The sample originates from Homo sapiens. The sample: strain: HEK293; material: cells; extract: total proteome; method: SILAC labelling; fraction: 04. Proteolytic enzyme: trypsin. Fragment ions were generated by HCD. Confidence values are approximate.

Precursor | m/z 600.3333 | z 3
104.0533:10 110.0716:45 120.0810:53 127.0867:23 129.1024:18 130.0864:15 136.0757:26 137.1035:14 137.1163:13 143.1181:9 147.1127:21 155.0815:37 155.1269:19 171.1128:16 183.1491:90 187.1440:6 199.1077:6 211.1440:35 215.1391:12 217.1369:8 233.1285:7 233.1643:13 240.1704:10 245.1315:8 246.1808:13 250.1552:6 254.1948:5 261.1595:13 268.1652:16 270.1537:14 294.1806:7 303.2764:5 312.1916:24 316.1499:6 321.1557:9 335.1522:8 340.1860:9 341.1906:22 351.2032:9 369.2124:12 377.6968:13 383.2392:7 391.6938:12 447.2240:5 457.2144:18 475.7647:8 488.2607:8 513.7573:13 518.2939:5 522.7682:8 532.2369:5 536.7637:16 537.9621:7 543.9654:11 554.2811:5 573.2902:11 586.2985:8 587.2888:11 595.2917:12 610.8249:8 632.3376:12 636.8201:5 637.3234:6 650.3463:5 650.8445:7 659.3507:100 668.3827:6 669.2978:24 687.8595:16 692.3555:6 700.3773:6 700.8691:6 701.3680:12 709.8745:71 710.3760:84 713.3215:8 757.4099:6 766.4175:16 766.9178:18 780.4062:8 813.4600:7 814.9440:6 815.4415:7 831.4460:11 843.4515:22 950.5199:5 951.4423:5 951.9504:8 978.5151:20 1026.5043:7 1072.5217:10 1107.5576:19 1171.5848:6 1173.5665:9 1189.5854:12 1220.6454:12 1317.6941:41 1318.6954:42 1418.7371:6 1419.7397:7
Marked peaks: immonium H = 110.0716, immonium F = 120.0810, y1-H2O = 129.1024, y1-NH3 = 130.0864, immonium Y = 136.0757, a2 = 143.1181, y1 = 147.1127, b2 = 171.1128, a3 = 240.1704, y2 = 246.1808, b3-H2O = 250.1552, b3 = 268.1652, internal PIT-H2O = 294.1806, internal PIT = 312.1916, internal PLE = 340.1860, internal GPIT = 369.2124, y3 = 383.2392, y8++ = 554.2811, y9++ = 610.8249, y10-H2O++ = 650.3463, y10-H2O++ isotope = 650.8445, y10++ = 659.3507, y5 = 668.3827, y11-H2O++ = 700.8691, y11-NH3++ = 701.3680, y11++ = 709.8745, y11++ isotope = 710.3760, y12-H2O++ = 757.4099, y12++ = 766.4175, y12++ isotope = 766.9178, y13++ = 814.9440, y13++ isotope = 815.4415, y6 = 831.4460, y14++ = 843.4515, y7 = 978.5151, y8 = 1107.5576, y9 = 1220.6454, y10 = 1317.6941, y10 isotope = 1318.6954, y11 = 1418.7371, y11 isotope = 1419.7397
Best hit: IGPITPLEFYREHVK, probability 99%
Theoretical neutral mass: 1797.9778 Da; Intensity explained: 54%; Protein match: Bleomycin hydrolase (BLMH, Q13867); Position in protein: 245-259; Residues the ladder does not order: R11-E12